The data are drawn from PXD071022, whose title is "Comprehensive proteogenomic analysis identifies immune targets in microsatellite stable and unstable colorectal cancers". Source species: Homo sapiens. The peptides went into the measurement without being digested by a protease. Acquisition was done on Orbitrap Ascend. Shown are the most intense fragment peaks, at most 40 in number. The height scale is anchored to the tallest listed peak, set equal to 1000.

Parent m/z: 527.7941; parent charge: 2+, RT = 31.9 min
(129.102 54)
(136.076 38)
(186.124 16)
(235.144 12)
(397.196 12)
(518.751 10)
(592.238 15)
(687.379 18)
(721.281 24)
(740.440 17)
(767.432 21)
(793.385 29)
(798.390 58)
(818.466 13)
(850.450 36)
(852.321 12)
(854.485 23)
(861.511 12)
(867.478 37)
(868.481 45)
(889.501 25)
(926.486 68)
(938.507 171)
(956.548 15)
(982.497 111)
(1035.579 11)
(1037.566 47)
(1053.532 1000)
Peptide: KKSRFGNAF
Confidence in the match: 90%
Monoisotopic mass: 1053.5720 Da
Matched intensity: 9%
Cleavages seen: 4 of 8
Stretches of unproven order: S3-N7
Fragment ions: y7 798.390; y8 +K 926.486; b7 818.466; b8 +A 889.501; a8 861.511